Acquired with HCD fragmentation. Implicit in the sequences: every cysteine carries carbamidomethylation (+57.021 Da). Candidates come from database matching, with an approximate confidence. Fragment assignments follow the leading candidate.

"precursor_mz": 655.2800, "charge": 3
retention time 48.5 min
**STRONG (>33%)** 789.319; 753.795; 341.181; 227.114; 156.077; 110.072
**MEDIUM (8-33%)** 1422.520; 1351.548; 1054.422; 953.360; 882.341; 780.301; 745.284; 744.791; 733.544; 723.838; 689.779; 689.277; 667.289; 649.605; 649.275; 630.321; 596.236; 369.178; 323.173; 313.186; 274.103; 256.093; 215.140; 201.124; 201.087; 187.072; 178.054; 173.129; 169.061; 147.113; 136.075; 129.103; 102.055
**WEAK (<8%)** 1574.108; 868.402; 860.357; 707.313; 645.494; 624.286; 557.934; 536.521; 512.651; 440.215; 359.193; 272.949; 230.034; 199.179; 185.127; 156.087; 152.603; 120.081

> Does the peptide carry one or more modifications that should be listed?
Negative.

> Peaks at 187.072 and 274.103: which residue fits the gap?
That is a gap of 87.031, so it matches serine (S) (residue mass 87.032).

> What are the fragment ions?
102.06 = a1 | 110.07 = imm H | 156.08 = y1 | 169.06 = b2-H2O | 173.13 = internal-SL-CO | 185.13 = internal-LA | 187.07 = b2 | 201.09 = internal-AE | 201.12 = internal-SL | 227.11 = y2 | 256.09 = b3-H2O | 274.10 = b3 | 369.18 = b4-H2O | 440.22 = b5-H2O | 596.24 = y10++ | 649.28 = parent-H2O+++ | 649.61 = parent-NH3+++ | 689.28 = y12++ | 689.78 = y12++ isotope | 744.79 = y13-H2O++ | 745.28 = y6 | 753.80 = y13++ | 780.30 = y14-H2O++ | 789.32 = y14++ | 860.36 = b16-H2O++ | 882.34 = y7 | 1054.42 = y9

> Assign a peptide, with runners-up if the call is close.
1. EGSLAEADHTAHEEMEAH: 99%